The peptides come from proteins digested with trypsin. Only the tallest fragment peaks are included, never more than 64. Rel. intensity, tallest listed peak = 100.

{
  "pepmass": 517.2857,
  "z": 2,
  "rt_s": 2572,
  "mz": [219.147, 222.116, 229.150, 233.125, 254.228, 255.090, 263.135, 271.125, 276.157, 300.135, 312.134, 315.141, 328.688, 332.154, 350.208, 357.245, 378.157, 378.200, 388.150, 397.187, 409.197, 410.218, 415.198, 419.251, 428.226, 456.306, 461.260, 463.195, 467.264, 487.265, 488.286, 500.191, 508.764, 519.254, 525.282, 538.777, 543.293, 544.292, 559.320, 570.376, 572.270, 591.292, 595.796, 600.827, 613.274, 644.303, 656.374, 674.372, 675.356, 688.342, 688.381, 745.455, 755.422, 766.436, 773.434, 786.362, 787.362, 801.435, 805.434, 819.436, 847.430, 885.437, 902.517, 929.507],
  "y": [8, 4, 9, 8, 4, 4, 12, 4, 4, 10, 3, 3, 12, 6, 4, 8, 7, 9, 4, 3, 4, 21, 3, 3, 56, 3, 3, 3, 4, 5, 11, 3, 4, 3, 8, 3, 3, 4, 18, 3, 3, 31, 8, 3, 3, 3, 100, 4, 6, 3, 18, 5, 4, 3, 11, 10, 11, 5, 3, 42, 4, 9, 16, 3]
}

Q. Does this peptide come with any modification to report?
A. None.

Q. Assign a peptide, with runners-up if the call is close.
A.
* TLYPAMKPL (prob. 99%)

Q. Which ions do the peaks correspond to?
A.
229.150 y2+
300.135 internal PAM
328.688 y6++
350.208 a3+
357.245 y3+
378.200 b3+
410.218 y7++
428.226 internal PAMK
463.195 internal YPAM
488.286 y4+
508.764 parent-NH3++
525.282 internal PAMKP
559.320 y5+
656.374 y6+
805.434 b7+
819.436 y7+
885.437 b8-NH3+

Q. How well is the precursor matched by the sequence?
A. The m/z should be 517.2912 in theory, so the error is -10.6 ppm.

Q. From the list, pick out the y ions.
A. y2, y3, y4, y5, y6 and y7.